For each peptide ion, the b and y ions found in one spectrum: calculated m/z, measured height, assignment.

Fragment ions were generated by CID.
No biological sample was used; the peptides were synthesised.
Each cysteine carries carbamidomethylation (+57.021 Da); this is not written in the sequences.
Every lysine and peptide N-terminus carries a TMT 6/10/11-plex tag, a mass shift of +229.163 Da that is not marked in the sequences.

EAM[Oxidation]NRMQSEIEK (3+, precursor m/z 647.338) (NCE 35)
* 376.276 25 y1
* 505.318 25 y2
* 625.342 100 y8^2
* 661.805 25 b9^2

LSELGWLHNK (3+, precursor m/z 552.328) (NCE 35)
* 188.642 1 y1^2
* 314.192 83 y3^2
* 343.254 2 b1
* 370.734 21 y4^2
* 376.276 29 y1
* 430.286 3 b2
* 463.774 7 y5^2
* 490.319 100 y2
* 492.285 15 y6^2
* 559.329 10 b3
* 583.332 33 b8^2
* 613.348 1 y8^2
* 627.378 68 y3
* 640.353 23 b9^2
* 656.864 2 y9^2
* 672.413 9 b4
* 729.434 32 b5
* 740.462 11 y4
* 915.514 32 b6
* 1028.598 31 b7

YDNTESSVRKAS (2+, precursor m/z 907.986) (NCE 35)
* 393.234 10 b1
* 438.777 1 y6^2
* 482.293 7 y7^2
* 508.260 55 b2
* 534.345 12 y3
* 546.814 3 y8^2
* 597.338 6 y9^2
* 622.303 10 b3
* 641.317 6 b9^2
* 654.359 100 y10^2
* 690.446 15 y4
* 711.873 10 y11^2
* 723.351 10 b4
* 789.514 12 y5
* 819.946 37 b10^2
* 852.394 49 b5
* 855.465 69 b11^2
* 876.546 37 y6
* 939.426 4 b6
* 963.578 48 y7
* 1026.458 6 b7
* 1092.621 6 y8
* 1125.526 1 b8
* 1193.669 9 y9
* 1281.627 12 b9
* 1307.712 40 y10
* 1422.739 7 y11
* 1638.885 1 b10

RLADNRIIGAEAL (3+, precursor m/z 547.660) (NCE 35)
* 203.139 5 y2
* 250.181 2 b2^2
* 285.700 1 b3^2
* 343.213 59 b4^2
* 386.271 1 b1
* 400.235 11 b5^2
* 460.240 2 y5
* 478.285 6 b6^2
* 499.355 6 b2
* 534.827 5 b7^2
* 536.293 3 y10^2
* 570.393 2 b3
* 591.369 7 b8^2
* 619.880 6 b9^2
* 655.399 19 b10^2
* 685.419 10 b4
* 686.408 6 y7
* 719.920 94 b11^2
* 755.439 100 b12^2
* 955.563 2 b6
* 956.552 20 y9

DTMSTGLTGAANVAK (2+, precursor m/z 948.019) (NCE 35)
* 345.197 33 b1
* 376.276 56 y1
* 446.245 31 b2
* 447.313 72 y2
* 546.381 23 y3
* 577.285 45 b3
* 659.880 4 y12^2
* 660.424 47 y4
* 664.317 45 b4
* 725.400 3 y13^2
* 731.461 63 y5
* 765.365 40 b5
* 775.924 1 y14^2
* 802.498 29 y6
* 822.386 59 b6
* 859.520 100 y7
* 935.471 49 b7
* 960.568 81 y8
* 1036.518 62 b8
* 1073.652 27 y9
* 1093.540 26 b9
* 1130.673 77 y10
* 1164.577 53 b10
* 1231.721 48 y11
* 1235.614 40 b11
* 1318.753 64 y12
* 1349.657 36 b12
* 1448.725 54 b13
* 1449.793 45 y13
* 1519.762 49 b14
* 1550.841 39 y14

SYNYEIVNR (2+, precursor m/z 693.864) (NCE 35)
* 289.162 7 y2
* 317.202 12 b1
* 388.230 5 y3
* 480.266 9 b2
* 501.314 54 y4
* 594.308 22 b3
* 630.357 8 y5
* 757.372 20 b4
* 793.420 12 y6
* 886.414 100 b5
* 907.463 16 y7
* 999.498 49 b6
* 1070.526 23 y8
* 1098.567 30 b7
* 1212.610 26 b8

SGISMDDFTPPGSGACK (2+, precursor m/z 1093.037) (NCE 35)
* 374.224 2 b2
* 376.276 3 y1
* 487.308 6 b3
* 501.766 1 y8^2
* 536.306 4 y2
* 574.340 4 b4
* 607.344 2 y3
* 664.365 6 y4
* 705.380 3 b5
* 751.397 3 y5
* 808.418 12 y6
* 820.407 30 b6
* 905.471 13 y7
* 906.429 3 y15^2
* 934.940 3 y16^2
* 935.434 47 b7
* 1002.524 100 y8
* 1082.503 6 b8
* 1103.572 6 y9
* 1183.550 54 b9
* 1250.640 27 y10
* 1280.603 2 b10
* 1365.667 20 y11
* 1434.677 1 b12
* 1480.694 4 y12
* 1521.709 2 b13
* 1611.734 2 y13
* 1649.768 2 b15
* 1698.766 5 y14
* 1809.798 2 b16

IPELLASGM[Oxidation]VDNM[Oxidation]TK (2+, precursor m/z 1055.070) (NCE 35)
* 343.254 75 b1
* 569.350 50 b3
* 682.434 50 b4
* 738.402 100 y4
* 795.518 75 b5
* 853.429 50 y5
* 866.555 75 b6
* 883.947 100 y14^2
* 953.587 50 b7
* 1010.608 25 b8
* 1156.554 25 y8
* 1157.644 25 b9
* 1243.586 50 y9
* 1314.623 50 y10
* 1371.739 75 b11
* 1766.887 100 y14

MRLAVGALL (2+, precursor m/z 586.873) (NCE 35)
* 245.186 5 y2
* 316.223 1 y3
* 351.220 3 b4^2
* 361.211 1 b1
* 400.754 5 b5^2
* 406.771 3 y8^2
* 429.265 12 b6^2
* 464.784 67 b7^2
* 517.312 2 b2
* 521.326 100 b8^2
* 630.396 1 b3
* 701.433 3 b4
* 800.501 5 b5
* 812.535 2 y8
* 857.523 5 b6
* 928.560 28 b7
* 1041.644 5 b8

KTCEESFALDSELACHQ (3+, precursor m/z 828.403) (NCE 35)
* 284.135 9 y2
* 344.742 2 b2^2
* 424.757 2 b3^2
* 444.166 10 y3
* 480.198 2 y8^2
* 489.278 11 b4^2
* 515.203 10 y4
* 553.799 23 b5^2
* 572.259 1 y10^2
* 587.428 4 b1
* 597.315 27 b6^2
* 628.287 11 y5
* 670.850 53 b7^2
* 688.476 1 b2
* 689.309 2 y12^2
* 706.368 100 b8^2
* 753.830 5 y13^2
* 757.330 8 y6
* 762.910 32 b9^2
* 820.424 39 b10^2
* 844.362 22 y7
* 863.940 21 b11^2
* 898.367 1 y15^2
* 928.461 95 b12^2
* 959.389 18 y8
* 977.549 5 b4
* 985.003 78 b13^2
* 1020.522 76 b14^2
* 1072.473 14 y9
* 1100.537 50 b15^2
* 1106.592 5 b5
* 1143.510 11 y10
* 1169.066 7 b16^2
* 1193.624 2 b6
* 1290.578 3 y11
* 1340.692 3 b7
* 1377.610 5 y12
* 1411.729 3 b8
* 1506.653 2 y13
* 1524.813 1 b9

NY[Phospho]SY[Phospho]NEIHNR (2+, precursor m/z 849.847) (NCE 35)
* 289.162 37 y2
* 334.677 4 y5^2
* 344.213 28 b1
* 391.699 12 y6^2
* 426.221 100 y3
* 513.214 10 y7^2
* 539.305 99 y4
* 556.730 12 y8^2
* 587.243 74 b2
* 668.347 56 y5
* 674.275 35 b3
* 678.245 13 y9^2
* 705.770 57 b8^2
* 762.792 93 b9^2
* 782.390 94 y6
* 917.305 21 b4
* 1025.420 10 y7
* 1031.347 43 b5
* 1112.452 45 y8
* 1160.390 86 b6
* 1273.474 81 b7
* 1355.482 23 y9
* 1410.533 35 b8
* 1524.576 29 b9